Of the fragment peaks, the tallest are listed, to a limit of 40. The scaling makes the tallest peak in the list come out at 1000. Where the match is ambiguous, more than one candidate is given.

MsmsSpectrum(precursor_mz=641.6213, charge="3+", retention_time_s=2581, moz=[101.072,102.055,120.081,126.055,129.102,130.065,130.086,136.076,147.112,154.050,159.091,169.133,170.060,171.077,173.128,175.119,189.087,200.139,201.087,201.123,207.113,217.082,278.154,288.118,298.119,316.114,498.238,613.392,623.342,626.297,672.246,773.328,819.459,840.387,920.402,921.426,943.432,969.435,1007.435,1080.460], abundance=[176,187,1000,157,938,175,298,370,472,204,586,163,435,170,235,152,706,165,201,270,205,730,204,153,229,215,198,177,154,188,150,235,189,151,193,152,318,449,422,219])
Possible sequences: {"SEAEDASLLSFM[+15.9949]QGYMK": 0.99}
Chemical formula: C82H127N19O30S2
Monoisotopic mass: 1921.8438 Da
Intensity explained: 66%
Backbone bonds with an ion: 9 of 16
From protein: Apolipoprotein C-III (APOC3, P02656)
Position in protein: 21-37
Measured neutral mass: 1921.842 Da
Residues the ladder does not order: S1-E2, E4-L9, G14-Y15
What each peak is: imm F 120.081; y1-18 129.102; b2 217.082; a2 189.087; y1 147.112; y8 1007.435; imm Y 136.076; y8-64 943.432; y1-17 130.086; int. SL 201.123; int. SL-28 173.128; y6 773.328; int. AED 316.114; y2 278.154; int. EA 201.087; y4 498.238; y7 920.402; y5 626.297; imm E 102.055; imm Q 101.072; b3 288.118; b7-18 672.246

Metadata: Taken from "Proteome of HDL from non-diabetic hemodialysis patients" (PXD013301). This sample is of Homo sapiens origin. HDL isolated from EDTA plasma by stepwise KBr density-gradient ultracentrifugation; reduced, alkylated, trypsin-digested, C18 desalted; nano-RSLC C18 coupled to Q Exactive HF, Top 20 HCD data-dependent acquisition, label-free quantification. Experimental condition: material: HDL from plasma; clinical group: hemodialysis, non-diabetic. Protein digestion was performed with trypsin.